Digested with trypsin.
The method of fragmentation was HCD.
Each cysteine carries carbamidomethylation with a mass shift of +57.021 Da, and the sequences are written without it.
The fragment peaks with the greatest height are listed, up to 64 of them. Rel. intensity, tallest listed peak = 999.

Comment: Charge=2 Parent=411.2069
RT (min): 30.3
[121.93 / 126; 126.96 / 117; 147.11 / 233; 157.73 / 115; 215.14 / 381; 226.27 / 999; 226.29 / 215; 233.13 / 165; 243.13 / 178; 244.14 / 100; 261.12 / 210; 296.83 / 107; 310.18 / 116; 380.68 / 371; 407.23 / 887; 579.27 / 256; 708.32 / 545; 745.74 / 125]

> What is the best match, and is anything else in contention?
IEGDPYK (prob. 99%)

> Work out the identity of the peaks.
y1	147.11
a2	215.14
int. PY-CO	233.13
b2	243.13
int. PY	261.12
y2	310.18
y3	407.23
y5	579.27
y6	708.32

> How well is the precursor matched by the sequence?
Theory gives m/z 411.2056; the error is then +3.1 ppm.

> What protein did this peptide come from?
Uncharacterized protein (CHLRE_16g656250v5, A8J8G5, Chlamydomonas reinhardtii), residues 145 to 151.